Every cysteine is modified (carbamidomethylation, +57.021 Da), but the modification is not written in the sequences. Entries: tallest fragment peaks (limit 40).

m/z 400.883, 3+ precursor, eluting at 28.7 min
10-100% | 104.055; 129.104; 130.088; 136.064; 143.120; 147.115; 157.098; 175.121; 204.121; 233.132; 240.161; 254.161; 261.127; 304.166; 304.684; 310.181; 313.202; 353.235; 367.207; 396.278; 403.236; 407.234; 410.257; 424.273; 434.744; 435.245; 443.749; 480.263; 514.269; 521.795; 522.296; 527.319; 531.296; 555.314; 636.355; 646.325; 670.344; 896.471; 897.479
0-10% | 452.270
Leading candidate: RPVAMDQVER, 99%
Calculated monoisotopic mass: 1199.6081 Da
Matched intensity: 33%
Bonds covered: 7 of 9
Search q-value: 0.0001
Protein: Transcriptional repressor NrdR (nrdR, A0AAW9JWU6)
Location: 77-86
Observed mass: 1199.627 Da
What each peak is: 104.055 [immonium M] | 175.121 [y1+] | 304.166 [y2+] | 353.235 [b3+] | 396.278 [a4+] | 403.236 [y3+] | 424.273 [b4+] | 514.269 [y4-NH3+] | 527.319 [a5+] | 531.296 [y4+] | 555.314 [b5+] | 646.325 [y5+] | 670.344 [b6+] | 897.479 [b8+]

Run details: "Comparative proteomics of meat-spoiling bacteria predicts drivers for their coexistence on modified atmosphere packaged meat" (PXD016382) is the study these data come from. Sample conditions: material: bacterial cells; medium: meat simulation medium; time: exponential growth phase. Protease: trypsin. Instrument and fragmentation method: Q Exactive HF-X, HCD.